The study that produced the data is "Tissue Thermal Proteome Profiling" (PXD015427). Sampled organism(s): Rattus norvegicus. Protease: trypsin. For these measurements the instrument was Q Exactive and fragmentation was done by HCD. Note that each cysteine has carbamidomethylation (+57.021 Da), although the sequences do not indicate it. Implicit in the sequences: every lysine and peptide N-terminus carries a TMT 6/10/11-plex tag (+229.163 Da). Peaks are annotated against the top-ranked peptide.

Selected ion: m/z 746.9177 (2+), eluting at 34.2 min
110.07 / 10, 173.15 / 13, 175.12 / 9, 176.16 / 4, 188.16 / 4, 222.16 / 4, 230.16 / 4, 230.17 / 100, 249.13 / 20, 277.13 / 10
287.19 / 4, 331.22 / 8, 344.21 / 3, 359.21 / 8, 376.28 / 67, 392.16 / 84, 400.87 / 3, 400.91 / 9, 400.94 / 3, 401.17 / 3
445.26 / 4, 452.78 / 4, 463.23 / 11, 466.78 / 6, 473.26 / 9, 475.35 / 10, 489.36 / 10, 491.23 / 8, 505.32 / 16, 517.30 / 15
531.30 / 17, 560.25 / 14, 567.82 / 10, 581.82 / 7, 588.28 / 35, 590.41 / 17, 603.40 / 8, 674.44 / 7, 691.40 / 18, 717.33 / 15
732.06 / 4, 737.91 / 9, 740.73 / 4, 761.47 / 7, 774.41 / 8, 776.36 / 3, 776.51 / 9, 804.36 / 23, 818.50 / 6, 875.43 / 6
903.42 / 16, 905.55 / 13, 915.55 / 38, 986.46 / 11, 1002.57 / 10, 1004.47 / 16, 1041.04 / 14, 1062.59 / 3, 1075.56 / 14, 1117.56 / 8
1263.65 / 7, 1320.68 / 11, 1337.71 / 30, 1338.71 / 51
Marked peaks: {"230.17": "intact tag", "376.28": "y1", "588.28": "b4", "804.36": "b6", "590.41": "y3", "1004.47": "b8", "903.42": "b7", "717.33": "b5", "905.55": "y6", "986.46": "b8-H2O", "489.36": "y2", "1002.57": "y7-H2O", "473.26": "b3", "737.91": "p-H2O^2", "776.51": "y5", "1117.56": "b9", "875.43": "a7", "445.26": "a3", "287.19": "b1", "344.21": "b2", "776.36": "a6"}
Rank 1: GGEDESVTLK
How sure: very high, 99%
PTMs: only the fixed ones
Elemental formula: C58[13C]8H111N13[15N]2O23
Calculated mass: 1491.8186 Da
Intensity explained: 42%
Species: Rattus norvegicus
Measured neutral mass: 1491.821 Da
Order taken from the database: none